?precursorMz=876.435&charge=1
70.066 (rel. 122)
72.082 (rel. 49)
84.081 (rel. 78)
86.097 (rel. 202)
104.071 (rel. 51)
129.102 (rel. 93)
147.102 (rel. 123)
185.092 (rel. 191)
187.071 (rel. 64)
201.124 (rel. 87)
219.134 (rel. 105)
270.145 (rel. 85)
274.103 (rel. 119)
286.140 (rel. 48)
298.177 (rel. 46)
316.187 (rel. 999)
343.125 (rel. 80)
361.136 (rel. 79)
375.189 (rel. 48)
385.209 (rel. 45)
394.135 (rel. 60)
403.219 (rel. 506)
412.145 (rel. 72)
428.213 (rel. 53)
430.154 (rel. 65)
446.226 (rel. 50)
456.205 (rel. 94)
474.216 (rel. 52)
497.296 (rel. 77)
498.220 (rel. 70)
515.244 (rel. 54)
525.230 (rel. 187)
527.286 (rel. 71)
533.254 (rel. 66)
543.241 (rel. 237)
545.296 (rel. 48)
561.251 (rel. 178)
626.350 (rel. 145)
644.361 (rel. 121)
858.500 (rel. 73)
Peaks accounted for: y2 +SL 219.134; y3 +P 316.187; y4 +S 403.219; b2 +GE 187.071; b3 +S 274.103; b4 +S 361.136; b5 +L 474.216; b6 +S 561.251; y2-H2O 201.124; y3-H2O 298.177; y4-H2O 385.209; b4-H2O 343.125; b5-H2O 456.205; b6-H2O 543.241; a5 446.226; a6 533.254; SP internal 185.092; SSLS internal 375.189; immonium P 70.066; immonium L/I 86.097
Candidates, best first:
* GESSLSPSL (0.99)
Modifications: none
Calculated monoisotopic mass: 875.4236 Da
Bonds covered: 6 of 8
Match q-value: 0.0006
Protein match: Ubiquitin carboxyl-terminal hydrolase 9X (USP9X, Q93008)
Location: 1068-1076
Organism: Homo sapiens

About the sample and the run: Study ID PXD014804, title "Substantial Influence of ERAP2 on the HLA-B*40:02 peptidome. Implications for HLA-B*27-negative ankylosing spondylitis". The sample derives from Homo sapiens. Experimental condition: strain: HMy2.C1R transfected with HLA-B*40:02; material: B lymphoblastoid cells; extract: HLA class I-bound peptides (W6/32 immunoaffinity, acid elution). Peptides analyzed as is, no protease digest. Instrument used: Q Exactive. Fragmentation used: HCD.